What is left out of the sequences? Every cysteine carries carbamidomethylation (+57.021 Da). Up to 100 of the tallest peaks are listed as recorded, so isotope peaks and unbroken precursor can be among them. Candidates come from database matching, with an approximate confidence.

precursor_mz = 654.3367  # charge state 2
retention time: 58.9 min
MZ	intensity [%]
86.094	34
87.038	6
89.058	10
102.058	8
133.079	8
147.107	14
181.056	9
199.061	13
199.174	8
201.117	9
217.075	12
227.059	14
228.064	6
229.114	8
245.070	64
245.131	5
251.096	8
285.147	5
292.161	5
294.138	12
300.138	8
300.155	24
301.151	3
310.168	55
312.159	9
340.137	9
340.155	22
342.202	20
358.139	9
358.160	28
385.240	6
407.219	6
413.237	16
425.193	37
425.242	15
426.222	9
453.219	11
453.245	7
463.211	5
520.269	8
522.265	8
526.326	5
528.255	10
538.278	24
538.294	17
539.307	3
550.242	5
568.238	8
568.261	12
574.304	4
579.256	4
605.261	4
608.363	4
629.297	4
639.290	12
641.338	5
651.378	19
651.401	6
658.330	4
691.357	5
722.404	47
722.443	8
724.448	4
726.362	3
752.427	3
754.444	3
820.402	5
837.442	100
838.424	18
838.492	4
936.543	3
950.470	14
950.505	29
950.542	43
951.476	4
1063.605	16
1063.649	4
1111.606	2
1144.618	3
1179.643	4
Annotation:
| m/z | ion |
|---|---|
| 86.094 | imm. L/I |
| 300.155 | int(LDA) |
| 340.155 | b3-H2O |
| 342.202 | int(DLL) |
| 358.160 | b3 |
| 413.237 | int(LLDA) |
| 520.269 | y4-H2O |
| 538.294 | y4 |
| 568.261 | b5-H2O |
| 639.290 | b6-H2O |
| 651.378 | y5 |
| 722.404 | y6 |
| 820.402 | y7-NH3 |
| 837.442 | y7 |
| 950.505 | y8 |
| 1063.605 | y9 |
Peptide matches:
#1 EDLLDALLDYK (confident, 99%)
Mods: none
Molecular formula: C59H94N12O21
Error: -5.2 ppm
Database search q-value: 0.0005
Measured neutral mass: 1306.659 Da
Residues whose order the peaks leave open: E1-D2, L8-K11

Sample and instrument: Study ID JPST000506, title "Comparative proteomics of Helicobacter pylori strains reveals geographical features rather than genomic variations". Conditions of this sample: organism: Helicobacter pylori. Proteins were subjected to digestion with trypsin.